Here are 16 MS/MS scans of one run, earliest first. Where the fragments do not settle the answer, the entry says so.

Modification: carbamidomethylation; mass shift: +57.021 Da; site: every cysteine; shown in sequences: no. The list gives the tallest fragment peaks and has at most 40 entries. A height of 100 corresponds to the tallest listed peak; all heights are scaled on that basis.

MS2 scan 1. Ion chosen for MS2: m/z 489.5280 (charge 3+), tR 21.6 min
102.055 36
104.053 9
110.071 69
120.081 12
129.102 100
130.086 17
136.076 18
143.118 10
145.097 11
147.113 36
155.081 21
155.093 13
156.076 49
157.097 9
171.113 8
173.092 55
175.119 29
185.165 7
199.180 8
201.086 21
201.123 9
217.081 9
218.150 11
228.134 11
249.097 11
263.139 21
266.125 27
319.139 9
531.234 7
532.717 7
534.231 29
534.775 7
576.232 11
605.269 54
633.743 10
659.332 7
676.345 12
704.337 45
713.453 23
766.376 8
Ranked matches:
1) AEDSGEYHCVYH - probable, 85%
Formula: C62H83N17O23S | Mass error: +3.6 ppm | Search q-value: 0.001 | Taxon: Mus musculus | Observed mass: 1465.562 Da
Ion assignments: 110.071: imm. H, 173.092: a2, 156.076: y1, 102.055: imm. E, 201.086: b2, 136.076: imm. Y, 576.232: y9^2+, 633.743: y10^2+, 319.139: y2, 532.717: y8^2+

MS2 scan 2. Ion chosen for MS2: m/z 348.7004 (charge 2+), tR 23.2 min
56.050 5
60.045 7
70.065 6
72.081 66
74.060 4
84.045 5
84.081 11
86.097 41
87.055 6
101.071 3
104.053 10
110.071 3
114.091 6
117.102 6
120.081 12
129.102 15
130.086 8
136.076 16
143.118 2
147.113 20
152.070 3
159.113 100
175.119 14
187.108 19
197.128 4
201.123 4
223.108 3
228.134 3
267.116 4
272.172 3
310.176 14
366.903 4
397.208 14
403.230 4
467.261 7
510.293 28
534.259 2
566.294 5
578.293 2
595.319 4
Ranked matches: unknown
Observed mass: 695.386 Da

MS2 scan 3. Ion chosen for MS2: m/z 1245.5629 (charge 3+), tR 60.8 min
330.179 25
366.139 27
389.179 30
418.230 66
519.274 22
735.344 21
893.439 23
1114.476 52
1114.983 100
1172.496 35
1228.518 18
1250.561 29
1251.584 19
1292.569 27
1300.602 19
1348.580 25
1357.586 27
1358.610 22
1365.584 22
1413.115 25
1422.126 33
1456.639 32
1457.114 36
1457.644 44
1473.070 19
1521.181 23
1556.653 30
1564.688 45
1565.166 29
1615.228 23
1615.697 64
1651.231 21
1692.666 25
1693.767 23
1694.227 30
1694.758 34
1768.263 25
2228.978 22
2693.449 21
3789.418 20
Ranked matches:
1) VTFSATSQAQELQDPSQ(deam)HSYYDSGLEESETPSSK - likely, 80%
Observed mass: 3733.667 Da
Ion assignments: 1114.983: y20^2+, 418.230: y4, 1564.688: y28^2+, 1457.114: y26^2+, 1172.496: y21^2+, 1694.227: y31^2+, 1250.561: y12, 1357.586: y24^2+, 1413.115: y25-NH3^2+, 330.179: b3-H2O, 1348.580: y13-NH3, 1615.228: y29^2+, 893.439: b9, 1521.181: y27^2+, 2228.978: y20, 1365.584: y13, 519.274: y5, 735.344: y7

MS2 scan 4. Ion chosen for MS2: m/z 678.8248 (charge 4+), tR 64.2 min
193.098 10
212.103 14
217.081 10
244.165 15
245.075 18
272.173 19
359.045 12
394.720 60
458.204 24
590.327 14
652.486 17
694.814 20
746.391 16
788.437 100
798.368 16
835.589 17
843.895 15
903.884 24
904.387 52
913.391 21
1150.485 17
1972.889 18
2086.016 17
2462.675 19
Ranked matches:
1) HGCSLPSALCHPAYADSVPTCVIAK isolated at M+1 - possible, 60%
Observed mass: 2711.270 Da (M+1 peak)
Ion assignments: 788.437: y7, 394.720: y7^2+, 904.387: b17-H2O^2+ M+1, 903.884: b17-H2O^2+, 458.204: int(CSLP), 694.814: b13^2+, 746.391: y14^2+, 590.327: y5

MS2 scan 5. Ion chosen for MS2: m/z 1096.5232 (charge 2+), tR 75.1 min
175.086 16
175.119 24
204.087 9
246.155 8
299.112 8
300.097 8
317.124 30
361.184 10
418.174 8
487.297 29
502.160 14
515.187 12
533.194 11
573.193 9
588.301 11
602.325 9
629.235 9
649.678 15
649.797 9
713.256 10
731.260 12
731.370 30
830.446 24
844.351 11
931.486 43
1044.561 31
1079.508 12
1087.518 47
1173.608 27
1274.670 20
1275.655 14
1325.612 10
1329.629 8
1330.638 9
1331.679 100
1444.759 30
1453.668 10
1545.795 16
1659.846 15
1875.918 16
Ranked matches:
1) W(ox)NTDNTLGTEITVEDQLAR - likely, 75%
Observed mass: 2191.032 Da
Ion assignments: 1331.679: y12, 1087.518: precursor-H2O^2+, 931.486: y8, 1044.561: y9, 317.124: b2, 1444.759: y13, 731.370: y6, 487.297: y4, 1173.608: y10, 830.446: y7, 175.119: y1, 1274.670: y11, 1545.795: y14, 1875.918: y17, 175.086: a1, 1659.846: y15, 515.187: b4-H2O, 731.260: b6-NH3, 844.351: b7-NH3, 533.194: b4, 629.235: b5-H2O, 602.325: y5, 246.155: y2, 300.097: b2-NH3, 418.174: b3, 299.112: b2-H2O

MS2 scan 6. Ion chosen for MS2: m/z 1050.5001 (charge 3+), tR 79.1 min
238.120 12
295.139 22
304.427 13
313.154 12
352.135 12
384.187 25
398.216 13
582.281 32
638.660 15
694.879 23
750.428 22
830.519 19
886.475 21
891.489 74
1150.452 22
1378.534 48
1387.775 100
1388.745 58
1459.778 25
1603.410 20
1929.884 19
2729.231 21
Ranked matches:
1) TPSSMENDSSNLDPSQAPSLAQ(deam)PLVFSNSK - possible, 55%
Observed mass: 3148.478 Da
Ion assignments: 891.489: y8, 1388.745: y13, 1378.534: b13, 582.281: y5, 1459.778: y14, 384.187: int(PSQA), 694.879: y13^2+, 1150.452: b11, 295.139: int(PSQ-H2O), 886.475: y17^2+, 313.154: int(PSQ)

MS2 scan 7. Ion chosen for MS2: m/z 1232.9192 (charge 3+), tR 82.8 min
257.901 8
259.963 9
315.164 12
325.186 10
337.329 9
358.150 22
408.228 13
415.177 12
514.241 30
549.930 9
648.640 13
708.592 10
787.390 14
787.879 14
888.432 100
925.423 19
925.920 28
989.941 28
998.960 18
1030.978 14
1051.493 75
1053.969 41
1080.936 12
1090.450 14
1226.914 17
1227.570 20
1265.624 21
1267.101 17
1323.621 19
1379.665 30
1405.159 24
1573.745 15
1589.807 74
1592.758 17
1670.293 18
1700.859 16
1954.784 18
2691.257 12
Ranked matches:
1) YGHGVSEEDKGFGPIFEEQPINTIYPEESLEGK isolated at M+1 - likely, 65%
2) YGHGVSEEDKGFGPIFEEQ(deam)PINTIYPEESLEGK - unlikely, 20%
Either deamidation, or the instrument picked a heavier isotope.
Taxon: Mus musculus | Observed mass: 3695.736 Da (M+1 peak)
Ion assignments, assuming the first: 888.432: y8, 1051.493: y9, 1589.807: y14, 1053.969: b19^2+, 1379.665: y12, 514.241: b5, 989.941: b18^2+, 925.920: b17^2+ M+1, 358.150: b3, 1265.624: y11, 925.423: b17^2+, 1226.914: precursor-NH3^3+, 1573.745: b15, 315.164: y3-H2O, 415.177: b4, 325.186: int(PIN)

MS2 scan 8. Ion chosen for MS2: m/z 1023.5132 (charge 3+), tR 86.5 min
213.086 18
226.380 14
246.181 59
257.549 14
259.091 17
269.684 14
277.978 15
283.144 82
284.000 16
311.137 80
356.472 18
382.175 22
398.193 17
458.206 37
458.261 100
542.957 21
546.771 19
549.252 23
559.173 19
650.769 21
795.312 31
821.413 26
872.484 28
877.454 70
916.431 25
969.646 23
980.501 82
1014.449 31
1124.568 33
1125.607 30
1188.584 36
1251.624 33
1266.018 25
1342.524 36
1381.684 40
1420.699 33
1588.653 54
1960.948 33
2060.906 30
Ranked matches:
1) FYFYAQTSVGPGSQITEEAITTVDEGKK isolated at M+2 - unlikely, 35%
2) FYFYAQ(deam)TSVGPGSQITEEAITTVDEGKK isolated at M+1 - unlikely, 15%
3) FYFYAQTSVGPGSQ(deam)ITEEAITTVDEGKK isolated at M+1 - unlikely, 10%
Either deamidation, or the instrument picked a heavier isotope.
Observed mass: 3067.518 Da (M+2 peak)
Ion assignments, assuming the first: 283.144: a2, 980.501: y19^2+, 311.137: b2, 877.454: y8, 458.206: b3, 1420.699: y13, 382.175: int(FYA)

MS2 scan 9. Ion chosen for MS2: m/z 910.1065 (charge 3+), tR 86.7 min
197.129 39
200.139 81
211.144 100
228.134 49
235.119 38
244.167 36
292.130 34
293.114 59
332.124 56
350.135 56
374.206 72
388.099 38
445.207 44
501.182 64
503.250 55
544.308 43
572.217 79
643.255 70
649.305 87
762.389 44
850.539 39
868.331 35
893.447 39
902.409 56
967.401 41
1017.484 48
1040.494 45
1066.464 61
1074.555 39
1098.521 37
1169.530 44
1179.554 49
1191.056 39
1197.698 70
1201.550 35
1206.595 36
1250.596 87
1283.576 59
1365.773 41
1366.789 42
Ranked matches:
1) FKPDPSVPSAFSALNEDYIGSGWSR isolated at M+1 - possible, 50%
Observed mass: 2727.298 Da (M+1 peak)
Ion assignments: 649.305: y6, 1283.576: y11, 1040.494: y9, 762.389: y7, 1169.530: y10

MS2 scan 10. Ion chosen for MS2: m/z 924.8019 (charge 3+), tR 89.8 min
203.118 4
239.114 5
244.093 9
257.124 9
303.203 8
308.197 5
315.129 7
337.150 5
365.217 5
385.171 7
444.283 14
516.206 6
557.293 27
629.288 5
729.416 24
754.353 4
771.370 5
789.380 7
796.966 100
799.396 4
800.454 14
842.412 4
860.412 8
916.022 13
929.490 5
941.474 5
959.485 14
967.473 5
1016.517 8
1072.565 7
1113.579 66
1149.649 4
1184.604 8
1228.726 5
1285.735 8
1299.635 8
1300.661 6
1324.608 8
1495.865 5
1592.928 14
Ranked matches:
1) GDGPYSLVAVINSAQDAPSEAPTEVGVK isolated at M+1 - likely, 75%
2) GDGPYSLVAVIN(deam)SAQDAPSEAPTEVGVK - unlikely, 5%
Either deamidation, or the instrument picked a heavier isotope.
Taxon: Mus musculus | Observed mass: 2771.384 Da (M+1 peak)
Ion assignments, assuming the first: 1113.579: y11, 557.293: y11^2+, 729.416: y7, 959.485: b10, 800.454: y8, 244.093: int(QD), 860.412: b9, 1016.517: y10, 1184.604: y12, 1299.635: y13, 303.203: y3, 1072.565: b11, 789.380: b8, 385.171: int(APSE), 315.129: int(AQD), 929.490: y9, 365.217: y7^2+, 941.474: b10-H2O, 771.370: b8-H2O, 842.412: b9-H2O

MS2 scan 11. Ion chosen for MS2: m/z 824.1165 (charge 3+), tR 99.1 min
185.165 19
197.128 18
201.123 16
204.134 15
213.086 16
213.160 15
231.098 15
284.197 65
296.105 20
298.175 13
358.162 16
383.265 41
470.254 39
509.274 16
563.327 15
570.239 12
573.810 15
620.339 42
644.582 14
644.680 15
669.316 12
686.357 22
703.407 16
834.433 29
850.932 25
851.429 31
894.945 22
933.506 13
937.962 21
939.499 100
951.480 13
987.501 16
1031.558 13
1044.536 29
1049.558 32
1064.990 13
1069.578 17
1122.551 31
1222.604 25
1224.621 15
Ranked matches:
1) GLIVIVSSPGGLQHMFNVPYGVGK isolated at M+1 - possible, 45%
2) GLIVIVSSPGGLQHMFN(deam)VPYGVGK - unlikely, 35%
Either deamidation, or the instrument picked a heavier isotope.
Taxon: Mus musculus | Observed mass: 2469.328 Da (M+1 peak)
Ion assignments, assuming the first: 284.197: b3, 620.339: y6, 383.265: b4, 851.429: y16^2+ M+1, 850.932: y16^2+, 937.962: y18^2+, 987.501: y19^2+, 204.134: y2

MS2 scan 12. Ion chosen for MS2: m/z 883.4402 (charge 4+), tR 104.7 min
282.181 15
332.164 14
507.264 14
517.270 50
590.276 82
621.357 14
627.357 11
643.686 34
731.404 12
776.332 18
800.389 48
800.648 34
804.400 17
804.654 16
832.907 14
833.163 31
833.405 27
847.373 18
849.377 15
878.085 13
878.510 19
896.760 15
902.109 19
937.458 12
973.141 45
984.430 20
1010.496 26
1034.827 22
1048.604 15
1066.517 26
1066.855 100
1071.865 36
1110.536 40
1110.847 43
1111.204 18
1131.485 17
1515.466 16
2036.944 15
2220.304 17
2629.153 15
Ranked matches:
1) TVMPALEVAQLRPACEQIYNLFHAADPCASR isolated at M+2 - likely, 75%
2) TVMPALEVAQLRPACEQIYN(deam)LFHAADPCASR isolated at M+1 - unlikely, 5%
Either deamidation, or the instrument picked a heavier isotope.
Taxon: Mus musculus | Observed mass: 3529.732 Da (M+2 peak)
Ion assignments, assuming the first: 1066.855: y28^3+ M+1, 590.276: y5, 833.163: y29^4+ M+1, 1066.517: y28^3+, 1010.496: y26^3+, 984.430: y9, 776.332: y7, 847.373: y8, 1131.485: y10, 896.760: y23^3+, 282.181: int(PAL), 832.907: y29^4+, 332.164: b3

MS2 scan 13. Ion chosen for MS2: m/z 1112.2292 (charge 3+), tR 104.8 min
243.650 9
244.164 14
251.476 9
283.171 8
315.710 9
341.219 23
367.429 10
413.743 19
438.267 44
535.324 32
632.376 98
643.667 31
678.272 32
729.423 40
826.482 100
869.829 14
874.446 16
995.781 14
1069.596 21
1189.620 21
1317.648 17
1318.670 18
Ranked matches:
1) VM(ox)TTLSVLLGVDLGSMDEEEEAATPPPPPPPK isolated at M+1 - possible, 45%
2) VMTTLSVLLGVDLGSM(ox)DEEEEAATPPPPPPPK isolated at M+1 - possible, 45%
The peaks do not settle the modification site.
Taxon: Mus musculus | Observed mass: 3333.666 Da (M+1 peak)
Ion assignments, assuming the first: 826.482: y8, 632.376: y6, 438.267: y4, 729.423: y7, 535.324: y5, 341.219: y3, 1069.596: y11, 413.743: y8^2+, 244.164: y2

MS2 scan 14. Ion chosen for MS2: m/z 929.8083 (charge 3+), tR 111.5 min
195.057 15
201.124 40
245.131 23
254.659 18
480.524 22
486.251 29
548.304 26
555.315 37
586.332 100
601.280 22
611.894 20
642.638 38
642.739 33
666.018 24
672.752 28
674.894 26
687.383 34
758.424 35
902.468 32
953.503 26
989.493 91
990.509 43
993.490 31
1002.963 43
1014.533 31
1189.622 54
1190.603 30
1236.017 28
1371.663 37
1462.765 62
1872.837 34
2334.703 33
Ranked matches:
1) LSADVDPLSVQMDLLSLSSQTPSLNR isolated at M+1 - likely, 70%
2) LSADVDPLSVQ(deam)MDLLSLSSQTPSLNR - unlikely, 20%
Either deamidation, or the instrument picked a heavier isotope.
Taxon: Mus musculus | Observed mass: 2786.403 Da (M+1 peak)
Ion assignments, assuming the first: 586.332: y5, 989.493: y9, 1189.622: y11, 201.124: b2, 1371.663: b13, 687.383: y6, 902.468: y8, 486.251: b5, 601.280: b6

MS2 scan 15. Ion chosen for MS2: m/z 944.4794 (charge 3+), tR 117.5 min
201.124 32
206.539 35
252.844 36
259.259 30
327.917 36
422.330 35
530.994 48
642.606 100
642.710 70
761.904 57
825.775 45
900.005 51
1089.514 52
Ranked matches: unassigned
Observed mass: 2830.416 Da

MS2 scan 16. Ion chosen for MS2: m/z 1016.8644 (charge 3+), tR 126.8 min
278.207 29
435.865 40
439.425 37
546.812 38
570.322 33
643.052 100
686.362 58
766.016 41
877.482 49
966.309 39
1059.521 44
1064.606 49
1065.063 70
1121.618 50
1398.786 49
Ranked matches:
1) ISSCMEVLDLFLN(deam)QPHAVLSSFVLAEK - unlikely, 20%
2) ISSCMEVLDLFLNQ(deam)PHAVLSSFVLAEK - unlikely, 10%
The peaks do not settle the modification site.
Observed mass: 3047.571 Da
Ion assignments, assuming the first: 1065.063: y19^2+, 1121.618: y20^2+, 877.482: y16^2+, 546.812: y10^2+

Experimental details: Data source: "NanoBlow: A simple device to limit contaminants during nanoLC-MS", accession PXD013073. Origin (species): Mus musculus. Sample details: material: brain tryptic digest; dose: 100 ng peptide injected. Cleavage enzyme: trypsin. Instrument used: Q Exactive. Fragmentation used: HCD.